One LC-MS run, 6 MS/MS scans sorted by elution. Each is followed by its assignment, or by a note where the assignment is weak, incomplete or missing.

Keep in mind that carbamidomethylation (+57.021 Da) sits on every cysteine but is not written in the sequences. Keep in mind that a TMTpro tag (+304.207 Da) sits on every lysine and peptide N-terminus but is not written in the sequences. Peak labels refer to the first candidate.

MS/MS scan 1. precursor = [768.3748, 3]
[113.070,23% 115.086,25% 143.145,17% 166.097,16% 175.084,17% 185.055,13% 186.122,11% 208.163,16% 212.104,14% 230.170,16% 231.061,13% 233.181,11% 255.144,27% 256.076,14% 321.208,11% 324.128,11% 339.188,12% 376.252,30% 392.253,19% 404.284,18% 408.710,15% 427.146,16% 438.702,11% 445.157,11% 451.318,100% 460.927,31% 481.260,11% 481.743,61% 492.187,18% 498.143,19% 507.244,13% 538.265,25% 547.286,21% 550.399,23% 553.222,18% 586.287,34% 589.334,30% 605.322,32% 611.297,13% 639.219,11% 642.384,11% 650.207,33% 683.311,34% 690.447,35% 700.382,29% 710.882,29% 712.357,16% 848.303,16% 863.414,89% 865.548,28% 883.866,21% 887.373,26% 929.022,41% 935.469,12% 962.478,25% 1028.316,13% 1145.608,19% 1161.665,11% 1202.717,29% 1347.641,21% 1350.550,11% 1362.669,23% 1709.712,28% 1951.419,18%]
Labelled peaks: 451.318 (y(1) +K), 376.252 (b(1) +A), 605.322 (b(4) +GGD), 863.414 (b(7) +SGN), 962.478 (b(8) +V), 547.286 (y(6)-17^2+), 445.157 (VDDD internal)
Proposed peptide: AGGDSGNVDDDCERVK as its M+1 isotope - 55%
Neutral mass: 2302.103 Da (M+1 peak)

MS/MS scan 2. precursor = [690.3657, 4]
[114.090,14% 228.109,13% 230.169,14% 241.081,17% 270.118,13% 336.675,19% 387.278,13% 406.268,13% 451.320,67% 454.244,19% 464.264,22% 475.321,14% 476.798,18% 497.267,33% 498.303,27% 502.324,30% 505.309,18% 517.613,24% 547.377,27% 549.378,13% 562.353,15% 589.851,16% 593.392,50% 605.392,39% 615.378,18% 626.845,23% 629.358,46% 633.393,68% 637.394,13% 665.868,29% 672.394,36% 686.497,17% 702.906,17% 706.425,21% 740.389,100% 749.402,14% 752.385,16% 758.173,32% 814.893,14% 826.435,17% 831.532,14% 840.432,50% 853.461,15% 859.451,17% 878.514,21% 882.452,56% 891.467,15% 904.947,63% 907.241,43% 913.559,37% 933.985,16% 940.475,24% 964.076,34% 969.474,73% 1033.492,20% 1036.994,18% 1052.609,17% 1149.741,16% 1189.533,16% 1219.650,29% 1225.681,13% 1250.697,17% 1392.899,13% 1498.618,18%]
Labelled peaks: 451.320 (y(1) +K), 593.392 (y(3) +AA), 498.303 (b(3)^2+ +EKE), 740.389 (b(7)^2+), 840.432 (b(9)^2+ +AE), 904.947 (b(10)^2+ +E), 969.474 (b(11)^2+ +E)
Proposed peptide: EKEEEPEAEEEEVAAK - 85%
Theoretical neutral mass: 2757.4378 Da; Explained intensity: 26%; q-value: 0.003; Neutral mass: 2757.434 Da; Specificity: one end was not made by the enzyme; Order not shown by the fragments: E1-E3, E4-E7, A8-E9, E12-V13

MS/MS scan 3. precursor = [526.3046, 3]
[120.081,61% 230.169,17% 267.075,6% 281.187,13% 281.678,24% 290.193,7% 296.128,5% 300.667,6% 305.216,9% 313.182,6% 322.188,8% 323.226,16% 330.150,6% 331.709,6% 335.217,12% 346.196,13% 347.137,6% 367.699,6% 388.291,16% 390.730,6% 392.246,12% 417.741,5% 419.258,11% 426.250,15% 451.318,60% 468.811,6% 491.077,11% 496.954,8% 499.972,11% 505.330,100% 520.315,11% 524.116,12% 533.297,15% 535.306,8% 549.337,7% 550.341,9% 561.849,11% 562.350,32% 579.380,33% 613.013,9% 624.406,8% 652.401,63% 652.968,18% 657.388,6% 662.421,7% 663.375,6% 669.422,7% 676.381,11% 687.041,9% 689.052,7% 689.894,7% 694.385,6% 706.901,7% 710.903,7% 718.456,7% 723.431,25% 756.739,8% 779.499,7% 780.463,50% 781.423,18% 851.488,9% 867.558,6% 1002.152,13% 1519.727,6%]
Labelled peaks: 451.318 (y(1) +K), 579.380 (y(2) +Q), 290.193 (y(2)^2+), 392.246 (b(1) +S), 505.330 (b(2) +L), 652.401 (b(3) +F), 780.463 (b(4) +Q), 851.488 (b(5) +A), 562.350 (y(2)-17), 281.678 (y(2)-17^2+), 624.406 (a(3)), 347.137 (QAM(ox) internal), 120.081 (imm F), 305.216 (intact tag)
Proposed peptide: SLFQAM(ox)QK - 99%
Theoretical neutral mass: 1575.8940 Da; Explained intensity: 50%; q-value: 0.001; Neutral mass: 1575.892 Da; Specificity: one end was not made by the enzyme; Order not shown by the fragments: none

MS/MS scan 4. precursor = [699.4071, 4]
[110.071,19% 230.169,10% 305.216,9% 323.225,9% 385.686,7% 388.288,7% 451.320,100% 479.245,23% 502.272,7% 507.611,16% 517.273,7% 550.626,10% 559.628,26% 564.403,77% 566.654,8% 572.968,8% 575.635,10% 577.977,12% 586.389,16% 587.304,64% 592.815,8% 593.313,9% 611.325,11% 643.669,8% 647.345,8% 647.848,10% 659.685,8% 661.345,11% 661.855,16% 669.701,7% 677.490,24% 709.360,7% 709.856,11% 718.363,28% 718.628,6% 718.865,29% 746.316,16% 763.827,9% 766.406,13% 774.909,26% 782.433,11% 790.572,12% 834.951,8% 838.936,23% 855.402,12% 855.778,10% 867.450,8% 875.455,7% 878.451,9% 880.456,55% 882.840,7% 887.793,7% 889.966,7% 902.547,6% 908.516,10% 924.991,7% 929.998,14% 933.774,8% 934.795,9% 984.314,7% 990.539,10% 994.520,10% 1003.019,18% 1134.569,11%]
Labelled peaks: 451.320 (y(1) +K), 564.403 (y(2) +I), 677.490 (y(3) +L), 790.572 (y(4) +L), 586.389 (b(3) +PLA), 990.539 (b(7)), 592.815 (b(9)^2+ +HG), 661.345 (b(10)^2+ +H), 718.363 (b(11)^2+ +N), 479.245 (b(11)^3+), 774.909 (b(12)^2+ +L), 838.936 (b(13)^2+ +Q), 559.628 (b(13)^3+), 593.313 (b(14)^3+ +T), 1003.019 (b(16)^2+ +VQ), 709.360 (b(11)-18^2+), 709.856 (b(11)-17^2+), 880.456 (b(14)-18^2+), 929.998 (b(15)-18^2+), 994.520 (b(16)-17^2+), 110.071 (imm H), 305.216 (intact tag), 718.865 (b(11)^2+ isotope)
Proposed peptide: PLATSTDHGHNLQTVQLLIK - 99%
Theoretical neutral mass: 2793.5998 Da; Explained intensity: 57%; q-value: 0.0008; Neutral mass: 2793.599 Da; Specificity: one end was not made by the enzyme; Order not shown by the fragments: P1-A3, T4-D7, H8-G9, V15-Q16

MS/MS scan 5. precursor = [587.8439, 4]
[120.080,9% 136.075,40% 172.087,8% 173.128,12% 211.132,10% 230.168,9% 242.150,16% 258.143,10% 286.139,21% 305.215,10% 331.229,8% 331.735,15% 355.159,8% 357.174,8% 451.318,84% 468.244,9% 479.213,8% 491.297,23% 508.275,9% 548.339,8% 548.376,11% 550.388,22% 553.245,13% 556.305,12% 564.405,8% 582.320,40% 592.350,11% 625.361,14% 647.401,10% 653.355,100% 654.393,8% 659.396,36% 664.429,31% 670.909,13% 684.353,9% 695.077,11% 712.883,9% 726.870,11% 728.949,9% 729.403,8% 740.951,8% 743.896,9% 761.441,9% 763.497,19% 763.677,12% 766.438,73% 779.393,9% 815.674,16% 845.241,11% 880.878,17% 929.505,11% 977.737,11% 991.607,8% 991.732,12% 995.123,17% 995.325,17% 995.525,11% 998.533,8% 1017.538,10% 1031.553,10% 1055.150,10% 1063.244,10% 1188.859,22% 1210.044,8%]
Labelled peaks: 451.318 (y(1) +K), 550.388 (y(2) +V), 664.429 (y(3) +N), 763.497 (y(4) +V), 582.320 (b(2) +YN), 653.355 (b(3) +A), 766.438 (b(4) +L), 929.505 (b(5) +Y), 647.401 (y(3)-17), 998.533 (b(6)-18), 625.361 (a(3)), 242.150 (GLA internal), 286.139 (LDG internal), 357.174 (DGLA internal), 479.213 (YSLD internal), 136.075 (imm Y), 305.215 (intact tag)
Proposed peptide: YNALYSLDGLAVVNVK as its M+1 isotope - 99%
Theoretical neutral mass: 2346.3444 Da; Explained intensity: 49%; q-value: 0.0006; Neutral mass: 2347.346 Da (M+1 peak); Order not shown by the fragments: Y1-N2, S6-V12

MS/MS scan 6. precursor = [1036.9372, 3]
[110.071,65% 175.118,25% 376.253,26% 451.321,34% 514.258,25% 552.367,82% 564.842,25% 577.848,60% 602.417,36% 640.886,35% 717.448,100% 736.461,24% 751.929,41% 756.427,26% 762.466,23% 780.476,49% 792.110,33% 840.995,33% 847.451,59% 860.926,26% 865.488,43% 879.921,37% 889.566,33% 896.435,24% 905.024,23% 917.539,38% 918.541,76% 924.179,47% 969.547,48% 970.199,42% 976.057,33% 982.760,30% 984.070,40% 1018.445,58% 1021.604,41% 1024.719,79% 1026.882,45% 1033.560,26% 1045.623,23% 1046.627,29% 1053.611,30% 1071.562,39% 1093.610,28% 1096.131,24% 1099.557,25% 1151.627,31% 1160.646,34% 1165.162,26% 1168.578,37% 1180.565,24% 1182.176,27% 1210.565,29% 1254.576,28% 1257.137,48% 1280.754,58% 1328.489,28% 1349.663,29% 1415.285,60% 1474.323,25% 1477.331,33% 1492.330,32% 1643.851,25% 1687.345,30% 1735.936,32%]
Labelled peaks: 451.321 (y(1) +K), 552.367 (y(2) +T), 780.476 (y(4) +EV), 917.539 (y(5) +H), 1280.754 (y(8) +HLI), 640.886 (y(8)^2+), 840.995 (y(12)^2+), 376.253 (b(1) +A), 602.417 (b(3) +LL), 717.448 (b(4) +D), 1045.623 (b(7) +SLQ), 1096.131 (b(18)^2+), 762.466 (y(4)-18), 110.071 (imm H), 918.541 (y(5) isotope), 1046.627 (b(7) isotope)
Proposed peptide: ALLDSLQLGPDSLTVHLIHEVTK as its M+1 isotope - 90%
Theoretical neutral mass: 3106.7887 Da; Explained intensity: 30%; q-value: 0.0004; Neutral mass: 3107.790 Da (M+1 peak); Order not shown by the fragments: S5-Q7, L8-D11, S12-V15, H16-I18, E20-V21

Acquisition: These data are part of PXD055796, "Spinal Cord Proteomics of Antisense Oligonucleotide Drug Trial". Species of origin: Homo sapiens. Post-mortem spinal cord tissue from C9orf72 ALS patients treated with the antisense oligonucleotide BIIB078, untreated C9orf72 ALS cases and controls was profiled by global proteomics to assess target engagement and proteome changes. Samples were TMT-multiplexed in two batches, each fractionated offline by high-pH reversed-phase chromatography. The sample: run type: fraction series; material: spinal cord tissue; extract: high-pH reversed-phase peptide fraction; fraction: 23. Protein cleavage by trypsin. Fragment spectra were generated by HCD and measured on Orbitrap Astral.